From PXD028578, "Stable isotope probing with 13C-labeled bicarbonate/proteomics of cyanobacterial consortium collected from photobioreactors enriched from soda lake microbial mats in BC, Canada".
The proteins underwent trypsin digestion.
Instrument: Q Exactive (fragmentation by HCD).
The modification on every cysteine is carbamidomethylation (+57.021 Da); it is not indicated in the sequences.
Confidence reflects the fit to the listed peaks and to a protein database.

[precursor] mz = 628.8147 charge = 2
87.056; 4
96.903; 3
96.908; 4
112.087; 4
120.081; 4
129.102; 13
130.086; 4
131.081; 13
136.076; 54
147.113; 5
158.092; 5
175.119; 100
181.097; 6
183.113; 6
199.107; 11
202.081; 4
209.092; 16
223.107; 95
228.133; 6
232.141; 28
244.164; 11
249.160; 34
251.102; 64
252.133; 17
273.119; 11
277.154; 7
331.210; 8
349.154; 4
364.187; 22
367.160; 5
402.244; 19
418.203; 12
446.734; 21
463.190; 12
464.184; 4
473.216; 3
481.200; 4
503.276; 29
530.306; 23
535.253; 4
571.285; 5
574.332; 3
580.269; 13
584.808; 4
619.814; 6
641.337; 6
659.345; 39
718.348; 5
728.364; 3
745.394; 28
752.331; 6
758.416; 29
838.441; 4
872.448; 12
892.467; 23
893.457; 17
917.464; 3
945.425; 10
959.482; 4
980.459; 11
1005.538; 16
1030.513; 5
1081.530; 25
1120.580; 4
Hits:
1. EPASNVEQAVGR	99%
Chemical formula: C51H85N17O20; Calculated monoisotopic mass: 1255.6157 Da; Precursor mass error: -0.7 ppm; Intensity explained: 36%; Bonds covered: 10 of 11; Observed mass: 1255.615 Da
What each peak is:
ion	m/z
y1	175.119
y2	232.141
y3	331.210
y4	402.244
y5	530.306
y6	659.345
y7	758.416
y8	872.448
y9	959.482
y10	1030.513
y1-NH3	158.092
y6-H2O	641.337
b2-H2O	209.092
b4-H2O	367.160
b5-H2O	481.200
b6-H2O	580.269
a2	199.107
p-H2O²⁺	619.814
AVG internal	228.133
ASN internal	273.119
immonium N	87.056
immonium R-NH3	112.087